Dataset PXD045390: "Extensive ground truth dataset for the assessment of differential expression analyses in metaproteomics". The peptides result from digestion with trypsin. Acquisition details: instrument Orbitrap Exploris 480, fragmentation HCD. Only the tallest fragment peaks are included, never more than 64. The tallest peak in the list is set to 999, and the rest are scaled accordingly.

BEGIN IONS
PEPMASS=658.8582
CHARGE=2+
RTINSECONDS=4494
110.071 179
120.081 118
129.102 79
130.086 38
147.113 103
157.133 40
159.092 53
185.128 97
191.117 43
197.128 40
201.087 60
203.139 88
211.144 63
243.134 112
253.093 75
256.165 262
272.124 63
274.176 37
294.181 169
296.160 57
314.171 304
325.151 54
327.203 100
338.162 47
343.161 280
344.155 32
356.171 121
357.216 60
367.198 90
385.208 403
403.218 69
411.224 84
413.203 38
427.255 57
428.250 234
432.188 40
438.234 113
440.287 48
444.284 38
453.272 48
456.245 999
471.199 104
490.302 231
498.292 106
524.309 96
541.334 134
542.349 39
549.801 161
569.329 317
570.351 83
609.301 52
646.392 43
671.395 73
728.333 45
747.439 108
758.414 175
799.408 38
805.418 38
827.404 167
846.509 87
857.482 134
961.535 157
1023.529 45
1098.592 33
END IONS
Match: AFHDVTGVPVFK [probable]
Mass error: +7.1 ppm
Matched intensity: 29%
Bonds covered: 9 of 11
Neutral mass: 1315.702 Da
Residues the ladder does not order: A1-F2, P9-V10
Annotation: {"immonium H": 110.071, "immonium F": 120.081, "y1-H2O": 129.102, "y1-NH3": 130.086, "y1": 147.113, "a2": 191.117, "y2": 294.181, "b3-H2O": 338.162, "b3": 356.171, "VTGV internal": 357.216, "b4": 471.199, "y4": 490.302, "y10(2+)": 549.801, "y6": 646.392, "b7": 728.333, "y7": 747.439, "a8": 799.408, "b8": 827.404, "y8": 846.509, "y9": 961.535, "b10": 1023.529, "y10": 1098.592}